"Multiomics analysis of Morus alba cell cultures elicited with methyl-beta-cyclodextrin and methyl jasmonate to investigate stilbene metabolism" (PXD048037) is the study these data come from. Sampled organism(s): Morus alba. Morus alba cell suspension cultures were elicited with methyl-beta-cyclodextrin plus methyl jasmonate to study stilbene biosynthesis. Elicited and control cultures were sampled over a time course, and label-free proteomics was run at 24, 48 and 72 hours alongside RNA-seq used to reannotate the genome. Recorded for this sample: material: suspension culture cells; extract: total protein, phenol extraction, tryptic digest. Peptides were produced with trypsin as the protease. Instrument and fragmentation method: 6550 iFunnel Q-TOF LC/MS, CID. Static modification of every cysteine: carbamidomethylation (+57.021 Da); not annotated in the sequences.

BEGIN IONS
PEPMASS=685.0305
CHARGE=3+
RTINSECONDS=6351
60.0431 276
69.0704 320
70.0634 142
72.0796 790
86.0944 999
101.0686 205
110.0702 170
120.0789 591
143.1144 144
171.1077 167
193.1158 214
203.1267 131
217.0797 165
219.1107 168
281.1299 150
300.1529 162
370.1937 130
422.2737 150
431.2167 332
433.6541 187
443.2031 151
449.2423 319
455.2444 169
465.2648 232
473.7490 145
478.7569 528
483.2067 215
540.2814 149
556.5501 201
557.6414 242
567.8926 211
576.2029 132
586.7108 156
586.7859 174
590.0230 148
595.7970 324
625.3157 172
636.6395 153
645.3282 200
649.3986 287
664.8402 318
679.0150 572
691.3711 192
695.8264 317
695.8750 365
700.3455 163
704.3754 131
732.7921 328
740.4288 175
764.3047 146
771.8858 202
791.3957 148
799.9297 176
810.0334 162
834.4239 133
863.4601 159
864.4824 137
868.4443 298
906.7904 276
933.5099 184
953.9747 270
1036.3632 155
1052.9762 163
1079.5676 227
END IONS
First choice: FAVHAHPTLSEVLDELFK [0.99]
Modifications: none; Monoisotopic mass: 2052.0680 Da; Share of listed intensity explained: 47%; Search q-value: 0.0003; Protein match: dihydrolipoyl dehydrogenase (L484_007729, W9QVW5); Protein positions: 531-548; Stretches of unproven order: F1-A2, A5-H6, P7-T8, S10-E11, L13-F17
Matched peaks: {"S immonium": 60.0431, "P immonium": 70.0634, "V immonium": 72.0796, "L/I immonium": 86.0944, "H immonium": 110.0702, "F immonium": 120.0789, "int SE": 217.0797, "b2+": 219.1107, "b8++": 431.2167, "b4+": 455.2444, "b9-H2O++": 478.7569, "y9++": 540.2814, "b11-H2O++": 586.7859, "b11++": 595.7970, "b12++": 645.3282, "precursor-H2O+++": 679.0150, "y12++": 695.8750, "y14-NH3++": 791.3957, "y14++": 799.9297, "y15++": 868.4443, "b17++": 953.9747, "y9+": 1079.5676}